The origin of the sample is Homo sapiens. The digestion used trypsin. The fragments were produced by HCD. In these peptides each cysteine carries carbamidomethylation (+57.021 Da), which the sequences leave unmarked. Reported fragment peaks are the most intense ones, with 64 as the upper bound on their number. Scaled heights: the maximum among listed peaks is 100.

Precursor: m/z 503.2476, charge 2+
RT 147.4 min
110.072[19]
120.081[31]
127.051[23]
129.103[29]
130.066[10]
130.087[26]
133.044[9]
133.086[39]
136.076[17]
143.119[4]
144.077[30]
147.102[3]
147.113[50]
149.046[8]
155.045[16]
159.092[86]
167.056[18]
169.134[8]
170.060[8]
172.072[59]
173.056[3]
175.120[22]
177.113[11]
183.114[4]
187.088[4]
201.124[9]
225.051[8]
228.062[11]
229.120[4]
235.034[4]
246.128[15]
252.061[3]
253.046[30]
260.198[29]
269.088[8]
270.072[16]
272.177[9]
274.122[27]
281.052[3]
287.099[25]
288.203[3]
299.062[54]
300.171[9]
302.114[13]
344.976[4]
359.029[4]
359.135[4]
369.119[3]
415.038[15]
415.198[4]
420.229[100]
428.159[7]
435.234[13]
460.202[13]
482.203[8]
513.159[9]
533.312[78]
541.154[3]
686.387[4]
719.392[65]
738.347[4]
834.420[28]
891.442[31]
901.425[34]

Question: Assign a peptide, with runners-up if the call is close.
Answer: NGDWLCLK
Match confidence: high

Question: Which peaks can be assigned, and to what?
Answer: {"y1": 147.113, "y2": 260.198, "y3": 420.229, "y4": 533.312, "y5": 719.392, "y6": 834.420, "y7": 891.442, "b2": 172.072, "b3": 287.099, "y1-H2O": 129.103, "y1-NH3": 130.087, "b2-NH3": 155.045, "b3-H2O": 269.088, "b3-NH3": 270.072, "a2": 144.077, "int(GD)": 173.056, "int(LC-CO)": 246.128, "int(WL-CO)": 272.177, "int(LC)": 274.122, "int(WL)": 300.171, "int(DW)": 302.114, "int(GDW)": 359.135, "int(DWL)": 415.198, "int(WLC)": 460.202, "Imm-C(cam)": 133.044, "Imm-W": 159.092}

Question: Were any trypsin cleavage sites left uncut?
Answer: No, none.

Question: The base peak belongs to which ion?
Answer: The peak at m/z 420.229 is the ion y3, which here means the last 3 residues (CLK), charge 1+.

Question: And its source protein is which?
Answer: Cytoplasmic dynein 2 heavy chain 1 (DYNC2H1, Q8NCM8), residues 3773 to 3780.

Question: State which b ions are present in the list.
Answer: b2 and b3.